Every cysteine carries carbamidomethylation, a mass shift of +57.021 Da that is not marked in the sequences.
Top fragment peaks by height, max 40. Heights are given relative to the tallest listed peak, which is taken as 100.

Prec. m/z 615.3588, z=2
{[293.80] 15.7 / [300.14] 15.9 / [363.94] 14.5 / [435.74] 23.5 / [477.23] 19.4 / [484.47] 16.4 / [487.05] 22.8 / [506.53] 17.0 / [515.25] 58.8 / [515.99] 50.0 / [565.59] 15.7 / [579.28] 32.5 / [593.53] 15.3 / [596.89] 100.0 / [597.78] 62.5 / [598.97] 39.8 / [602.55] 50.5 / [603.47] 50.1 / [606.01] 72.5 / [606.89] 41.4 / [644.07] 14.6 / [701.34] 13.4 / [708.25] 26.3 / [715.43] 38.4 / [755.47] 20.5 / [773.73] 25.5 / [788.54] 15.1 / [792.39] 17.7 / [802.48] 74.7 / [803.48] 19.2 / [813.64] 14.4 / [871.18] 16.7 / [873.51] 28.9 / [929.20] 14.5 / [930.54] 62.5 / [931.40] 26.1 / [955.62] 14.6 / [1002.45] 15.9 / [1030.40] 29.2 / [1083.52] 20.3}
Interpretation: SIVGASLDVIQK, almost certain, 99%
Modifications: none
Calculated mass: 1228.7027 Da
Bond coverage: 6 of 11
Protein's organism: Ceratopteris richardii
Annotated peaks: 300.14 is b3; 515.25 is b6; 606.01 is precursor-18(2+); 715.43 is y6; 802.48 is y7; 803.48 is y7 13C; 873.51 is y8; 930.54 is y9; 931.40 is y9 13C; 955.62 is b10; 1083.52 is b11

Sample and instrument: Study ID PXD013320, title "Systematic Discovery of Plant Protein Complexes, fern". Derived from Ceratopteris richardii. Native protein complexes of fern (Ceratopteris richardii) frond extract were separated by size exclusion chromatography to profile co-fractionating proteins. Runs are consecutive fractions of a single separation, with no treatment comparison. Sample details: run type: fraction series; material: frond extract; extract: native extract, size exclusion chromatography. enzyme=trypsin. Instrument | Orbitrap Fusion. Fragments were measured at unit resolution, so match them within 0.5 m/z.